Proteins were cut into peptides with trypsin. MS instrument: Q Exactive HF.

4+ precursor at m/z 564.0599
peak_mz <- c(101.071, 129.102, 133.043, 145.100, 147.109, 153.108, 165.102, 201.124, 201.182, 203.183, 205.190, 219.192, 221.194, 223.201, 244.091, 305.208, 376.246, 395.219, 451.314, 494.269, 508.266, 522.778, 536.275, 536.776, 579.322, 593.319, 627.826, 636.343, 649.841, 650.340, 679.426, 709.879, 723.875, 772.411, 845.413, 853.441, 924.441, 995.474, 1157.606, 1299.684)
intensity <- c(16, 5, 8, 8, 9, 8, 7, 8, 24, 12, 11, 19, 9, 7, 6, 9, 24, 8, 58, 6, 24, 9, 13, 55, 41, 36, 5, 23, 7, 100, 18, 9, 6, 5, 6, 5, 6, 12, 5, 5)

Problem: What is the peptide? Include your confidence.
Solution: (itraq8)-AC(cam)PRPEGLNFQDLK(itraq8) [confident]

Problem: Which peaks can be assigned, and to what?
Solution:
101.07,imm(Q)
133.04,imm(C(cam))
244.09,internal-QD
376.25,b1
395.22,b4^2
451.31,y1
508.27,b6^2
536.28,b2
536.78,b7^2
593.32,b8^2
650.34,b9^2
679.43,y3
723.88,b10^2
772.41,b4-17
845.41,b12^2
1299.68,b9

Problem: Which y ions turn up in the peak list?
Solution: y1 and y3.

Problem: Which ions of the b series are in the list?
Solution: b1, b2, b4, b6, b7, b8, b9, b10 and b12.

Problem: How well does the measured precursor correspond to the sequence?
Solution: The computed m/z is 564.0622; the error is therefore -4.1 ppm.